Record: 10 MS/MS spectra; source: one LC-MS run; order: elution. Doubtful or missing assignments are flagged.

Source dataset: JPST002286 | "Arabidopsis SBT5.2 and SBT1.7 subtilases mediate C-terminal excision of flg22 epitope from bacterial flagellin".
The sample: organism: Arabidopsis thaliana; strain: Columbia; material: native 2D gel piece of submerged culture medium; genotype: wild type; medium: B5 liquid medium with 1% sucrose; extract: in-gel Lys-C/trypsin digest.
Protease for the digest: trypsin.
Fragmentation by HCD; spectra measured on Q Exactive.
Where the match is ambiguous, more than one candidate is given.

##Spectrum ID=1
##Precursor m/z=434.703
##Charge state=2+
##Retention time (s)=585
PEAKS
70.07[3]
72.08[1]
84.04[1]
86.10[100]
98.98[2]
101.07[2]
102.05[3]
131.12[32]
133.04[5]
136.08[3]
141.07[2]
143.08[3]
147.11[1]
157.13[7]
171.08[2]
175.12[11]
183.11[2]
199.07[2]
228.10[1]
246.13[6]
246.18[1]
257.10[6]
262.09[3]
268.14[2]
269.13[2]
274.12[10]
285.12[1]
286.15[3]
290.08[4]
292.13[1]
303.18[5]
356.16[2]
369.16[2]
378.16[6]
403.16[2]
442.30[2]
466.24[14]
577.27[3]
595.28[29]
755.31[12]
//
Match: unassigned

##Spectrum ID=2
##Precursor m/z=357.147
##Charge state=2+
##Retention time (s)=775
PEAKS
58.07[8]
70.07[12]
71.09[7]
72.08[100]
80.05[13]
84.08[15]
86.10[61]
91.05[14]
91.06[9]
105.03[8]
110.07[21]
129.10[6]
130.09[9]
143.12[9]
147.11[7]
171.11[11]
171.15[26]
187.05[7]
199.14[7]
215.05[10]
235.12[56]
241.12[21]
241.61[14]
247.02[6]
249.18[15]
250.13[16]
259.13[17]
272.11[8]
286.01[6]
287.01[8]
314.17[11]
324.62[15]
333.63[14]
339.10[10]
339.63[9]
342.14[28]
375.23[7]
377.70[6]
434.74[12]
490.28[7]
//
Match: unidentified

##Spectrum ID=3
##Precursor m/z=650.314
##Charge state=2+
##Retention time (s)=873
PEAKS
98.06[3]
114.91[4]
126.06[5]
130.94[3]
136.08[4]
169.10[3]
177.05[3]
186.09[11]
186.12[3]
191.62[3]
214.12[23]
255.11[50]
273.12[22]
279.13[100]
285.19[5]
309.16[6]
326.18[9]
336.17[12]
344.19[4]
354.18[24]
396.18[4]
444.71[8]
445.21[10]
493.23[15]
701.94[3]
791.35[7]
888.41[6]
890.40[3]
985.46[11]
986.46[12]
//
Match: no reliable match

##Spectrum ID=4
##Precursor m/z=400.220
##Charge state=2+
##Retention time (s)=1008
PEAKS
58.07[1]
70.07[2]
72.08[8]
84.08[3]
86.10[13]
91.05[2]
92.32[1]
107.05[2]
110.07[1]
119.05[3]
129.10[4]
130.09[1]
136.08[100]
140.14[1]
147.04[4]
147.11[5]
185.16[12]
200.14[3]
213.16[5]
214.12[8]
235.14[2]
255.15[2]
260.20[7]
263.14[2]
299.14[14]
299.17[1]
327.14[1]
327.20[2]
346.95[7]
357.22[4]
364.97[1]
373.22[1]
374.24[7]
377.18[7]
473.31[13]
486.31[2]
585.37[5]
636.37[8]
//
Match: VNPDNIK
Match confidence: 0.70
Ion assignments:
y1	147.11
y2	260.20
y3	374.24
b2	214.12
y1-H2O	129.10
y1-NH3	130.09
y3-NH3	357.22
P immonium	70.07
V immonium	72.08
K-NH3 immonium	84.08
L/I immonium	86.10

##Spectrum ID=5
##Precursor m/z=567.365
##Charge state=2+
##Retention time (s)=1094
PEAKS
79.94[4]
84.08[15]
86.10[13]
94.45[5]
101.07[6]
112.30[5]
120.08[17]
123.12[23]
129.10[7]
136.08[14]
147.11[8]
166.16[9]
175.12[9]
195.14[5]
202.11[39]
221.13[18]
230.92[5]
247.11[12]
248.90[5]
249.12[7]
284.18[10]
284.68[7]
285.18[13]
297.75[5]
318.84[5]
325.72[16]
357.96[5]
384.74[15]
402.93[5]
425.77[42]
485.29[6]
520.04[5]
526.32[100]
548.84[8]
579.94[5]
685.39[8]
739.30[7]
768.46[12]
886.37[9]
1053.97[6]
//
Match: none found

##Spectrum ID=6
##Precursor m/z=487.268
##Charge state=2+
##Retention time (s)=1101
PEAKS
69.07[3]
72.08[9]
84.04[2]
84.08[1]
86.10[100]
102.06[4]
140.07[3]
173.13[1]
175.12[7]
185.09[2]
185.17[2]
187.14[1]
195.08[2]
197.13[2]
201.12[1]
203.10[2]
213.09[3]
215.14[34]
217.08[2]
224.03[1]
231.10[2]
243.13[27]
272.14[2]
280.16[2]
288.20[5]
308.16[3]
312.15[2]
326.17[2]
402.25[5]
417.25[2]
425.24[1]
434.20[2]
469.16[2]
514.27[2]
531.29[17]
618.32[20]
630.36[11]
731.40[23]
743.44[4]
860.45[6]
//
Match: IEISELNR
Match confidence: 0.75
Competing matches: ETIVNELR - 0.15
Ion assignments, taking the likeliest candidate:
y1	175.12
y3	402.25
y4	531.29
y5	618.32
y6	731.40
y7	860.45
b2	243.13
y2-NH3	272.14
y4-NH3	514.27
b4-H2O	425.24
a2	215.14
internal IS-CO	173.13
internal IS	201.12
internal SE	217.08
E-H2O immonium	84.04
L/I immonium	86.10
E immonium	102.06

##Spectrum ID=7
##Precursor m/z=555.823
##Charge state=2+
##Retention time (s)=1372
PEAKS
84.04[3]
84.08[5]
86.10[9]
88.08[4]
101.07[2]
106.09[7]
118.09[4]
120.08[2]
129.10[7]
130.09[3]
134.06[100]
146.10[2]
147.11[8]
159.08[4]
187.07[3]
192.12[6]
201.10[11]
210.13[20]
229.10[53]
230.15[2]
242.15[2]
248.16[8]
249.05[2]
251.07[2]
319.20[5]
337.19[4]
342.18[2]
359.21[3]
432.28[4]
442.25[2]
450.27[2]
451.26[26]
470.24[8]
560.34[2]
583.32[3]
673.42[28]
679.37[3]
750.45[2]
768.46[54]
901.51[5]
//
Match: HLDRAKAATK
Match confidence: 0.40
Ion assignments:
y1	147.11
y2	248.16
y3	319.20
y1-H2O	129.10
y1-NH3	130.09
y2-H2O	230.15
K-NH3 immonium	84.08
L/I immonium	86.10

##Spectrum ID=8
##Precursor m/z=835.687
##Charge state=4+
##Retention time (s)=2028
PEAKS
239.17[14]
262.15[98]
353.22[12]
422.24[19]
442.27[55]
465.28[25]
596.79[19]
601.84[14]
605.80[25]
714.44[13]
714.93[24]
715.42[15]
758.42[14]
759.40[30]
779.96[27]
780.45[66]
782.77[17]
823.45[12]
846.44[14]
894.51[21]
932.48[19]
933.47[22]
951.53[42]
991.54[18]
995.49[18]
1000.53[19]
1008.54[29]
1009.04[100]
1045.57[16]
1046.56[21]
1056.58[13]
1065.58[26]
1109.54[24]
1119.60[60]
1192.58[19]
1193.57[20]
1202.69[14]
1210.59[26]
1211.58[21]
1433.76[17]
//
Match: no peptide assigned

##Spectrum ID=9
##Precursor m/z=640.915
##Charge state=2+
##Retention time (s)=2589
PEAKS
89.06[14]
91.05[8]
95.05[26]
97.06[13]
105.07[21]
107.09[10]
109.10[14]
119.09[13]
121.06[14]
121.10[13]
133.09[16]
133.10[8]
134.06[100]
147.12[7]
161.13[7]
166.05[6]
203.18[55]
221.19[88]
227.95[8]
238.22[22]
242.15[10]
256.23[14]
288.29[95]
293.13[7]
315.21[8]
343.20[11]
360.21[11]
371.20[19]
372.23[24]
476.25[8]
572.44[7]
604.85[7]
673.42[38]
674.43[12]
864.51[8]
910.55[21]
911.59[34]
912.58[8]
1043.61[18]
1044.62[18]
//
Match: unassigned

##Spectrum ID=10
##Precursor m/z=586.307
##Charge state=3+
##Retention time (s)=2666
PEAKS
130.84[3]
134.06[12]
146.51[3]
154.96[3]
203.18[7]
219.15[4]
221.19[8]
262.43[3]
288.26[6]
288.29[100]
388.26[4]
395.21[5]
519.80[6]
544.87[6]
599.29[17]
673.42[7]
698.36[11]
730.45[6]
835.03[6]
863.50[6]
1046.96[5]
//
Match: not identified